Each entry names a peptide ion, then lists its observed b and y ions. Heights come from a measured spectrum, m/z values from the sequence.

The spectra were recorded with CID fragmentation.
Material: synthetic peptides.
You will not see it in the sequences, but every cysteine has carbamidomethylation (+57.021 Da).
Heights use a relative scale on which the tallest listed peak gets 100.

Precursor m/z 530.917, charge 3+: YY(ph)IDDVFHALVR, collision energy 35
175.119 11 y1
274.187 8 y2
298.187 68 y5(2+)
371.722 27 y6(2+)
387.271 31 y3
407.100 65 b2
421.256 68 y7(2+)
458.309 95 y4
478.769 46 y8(2+)
520.184 13 b3
536.283 9 y9(2+)
567.221 42 b8(2+)
592.825 100 y10(2+)
595.367 59 y5
602.739 23 b9(2+)
635.211 15 b4
659.281 7 b10(2+)
708.815 2 b11(2+)
714.340 38 y11(2+)
742.436 23 y6
750.238 38 b5
841.504 3 y7
849.307 18 b6
956.531 3 y8
996.375 9 b7
1071.558 2 y9

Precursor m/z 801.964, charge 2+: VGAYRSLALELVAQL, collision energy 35
260.160 8 y2
331.198 15 y3
430.266 7 y4
530.793 15 b10(2+)
543.350 15 y5
547.299 5 b5
587.335 62 b11(2+)
606.869 1 y11(2+)
634.331 3 b6
636.869 62 b12(2+)
672.393 46 y6
688.401 4 y12(2+)
736.417 100 b14(2+)
747.415 15 b7
785.477 10 y7
818.452 21 b8
856.514 5 y8
931.536 51 b9
1056.630 2 y10
1060.579 47 b10
1173.663 42 b11
1212.731 2 y11
1272.731 82 b12
1343.768 45 b13

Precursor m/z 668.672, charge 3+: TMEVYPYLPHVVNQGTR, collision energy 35
233.095 7 b2
362.138 10 b3
461.247 18 y4
504.273 6 y9(2+)
560.815 1 y10(2+)
624.270 12 b5
642.346 3 y11(2+)
690.873 35 y12(2+)
772.404 82 y13(2+)
773.426 11 y7
821.939 35 y14(2+)
886.460 100 y15(2+)
1007.538 2 y9

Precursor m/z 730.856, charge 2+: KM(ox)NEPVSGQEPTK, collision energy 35
345.213 21 y3
474.256 4 y4
519.223 7 b4
659.336 14 y6
666.809 14 y12(2+)
715.344 11 b6
746.368 21 y7
942.489 100 y9
987.456 4 b9
1071.532 11 y10
1116.499 21 b10
1185.575 21 y11
1332.610 11 y12

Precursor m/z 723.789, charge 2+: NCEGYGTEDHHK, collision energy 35
275.081 46 b2
284.172 16 y2
404.123 22 b3
421.231 41 y3
461.145 19 b4
522.231 11 y9(2+)
536.258 41 y4
582.207 5 b10(2+)
586.752 11 y10(2+)
624.208 22 b5
650.736 32 b11(2+)
665.300 24 y5
666.767 27 y11(2+)
681.230 14 b6
766.348 16 y6
782.277 8 b7
823.369 100 y7
911.320 8 b8
986.433 38 y8
1026.347 68 b9
1043.454 86 y9
1163.406 35 b10
1172.497 46 y10
1300.465 30 b11

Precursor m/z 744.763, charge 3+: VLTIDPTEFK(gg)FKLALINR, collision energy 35
314.207 5 b3
402.246 2 y3
427.292 2 b4
515.330 2 y4
542.318 6 b5
586.367 3 y5
608.880 2 y9(2+)
639.371 1 b6
682.414 7 y10(2+)
699.451 5 y6
767.419 1 b12(2+)
797.459 2 y12(2+)
823.961 2 b13(2+)
827.546 1 y7
845.986 100 y13(2+)
859.480 1 b14(2+)
869.461 1 b8
903.499 37 y14(2+)
960.041 12 y15(2+)
974.615 1 y8
1010.565 32 y16(2+)
1067.107 2 y17(2+)

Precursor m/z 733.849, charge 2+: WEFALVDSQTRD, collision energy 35
290.146 5 y2
316.129 23 b2
391.194 12 y3
463.198 18 b3
502.754 2 y9(2+)
519.252 9 y4
534.235 15 b4
576.288 5 y10(2+)
606.284 34 y5
640.810 2 y11(2+)
647.319 30 b5
667.330 65 b11(2+)
721.311 56 y6
746.387 21 b6
820.380 100 y7
861.414 14 b7
933.464 53 y8
948.446 4 b8
1004.501 36 y9
1076.505 6 b9
1151.569 58 y10
1177.552 5 b10
1280.612 2 y11

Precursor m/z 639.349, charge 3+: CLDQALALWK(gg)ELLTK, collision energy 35
248.160 23 y2
274.122 13 b2
361.245 31 y3
389.149 17 b3
423.258 17 y6(2+)
474.329 23 y4
516.298 52 y7(2+)
517.208 33 b4
572.840 45 y8(2+)
588.245 21 b5
603.371 53 y5
608.358 38 y9(2+)
657.337 8 b10(2+)
664.900 28 y10(2+)
700.419 30 y11(2+)
701.329 28 b6
721.858 16 b11(2+)
764.448 29 y12(2+)
772.366 54 b7
778.401 12 b12(2+)
821.962 100 y13(2+)
834.943 8 b13(2+)
845.509 67 y6
878.504 18 y14(2+)
885.450 60 b8
1031.588 48 y7
1071.529 13 b9
1144.672 12 y8
1215.710 10 y9

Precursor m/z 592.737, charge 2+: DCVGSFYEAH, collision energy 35
227.114 2 y2
276.065 24 b2
356.156 5 y3
375.133 14 b3
432.155 6 b4
455.209 1 y8(2+)
519.187 20 b5
535.224 5 y9(2+)
666.255 20 b6
753.320 16 y6
810.342 100 y7
829.319 4 b7
909.410 47 y8
958.361 2 b8
1029.398 3 b9